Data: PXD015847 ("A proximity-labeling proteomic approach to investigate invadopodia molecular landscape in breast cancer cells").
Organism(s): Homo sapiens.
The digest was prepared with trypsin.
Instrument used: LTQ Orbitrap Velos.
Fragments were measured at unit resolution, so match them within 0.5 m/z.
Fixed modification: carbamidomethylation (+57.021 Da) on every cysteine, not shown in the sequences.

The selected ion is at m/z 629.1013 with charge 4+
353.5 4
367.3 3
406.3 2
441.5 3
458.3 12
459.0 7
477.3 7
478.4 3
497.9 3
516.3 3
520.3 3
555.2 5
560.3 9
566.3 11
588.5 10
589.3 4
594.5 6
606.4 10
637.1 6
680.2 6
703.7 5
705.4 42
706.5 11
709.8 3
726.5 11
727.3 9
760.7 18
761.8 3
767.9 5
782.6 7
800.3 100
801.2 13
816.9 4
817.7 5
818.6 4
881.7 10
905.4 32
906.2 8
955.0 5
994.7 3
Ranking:
#1 VIFHDVAVLTDKLFPIVEAMQK - 0.99
Mods: none
Elemental formula: C118H189N27O31S
Calculated monoisotopic mass: 2512.3764 Da
Cleavages seen: 11 of 21
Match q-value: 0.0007
Source protein: Xyloside xylosyltransferase 1 (XXYLT1, Q8NBI6)
Organism: Homo sapiens
Order not fixed by the main ion series: V1-A7, T10-K12, M20-K22
Explained peaks: 406.3 = y3 | 458.3 = y8²⁺ | 477.3 = y4 | 478.4 = y4 iso1 | 497.9 = b9²⁺ | 566.3 = b15³⁺ | 588.5 = y10²⁺ | 594.5 = b5-H2O | 606.4 = y5 | 705.4 = y6 | 706.5 = y6 iso1 | 726.5 = b13²⁺ | 760.7 = y13²⁺ | 782.6 = b7 | 800.3 = b14²⁺ | 881.7 = b8 | 905.4 = b16²⁺ | 994.7 = b9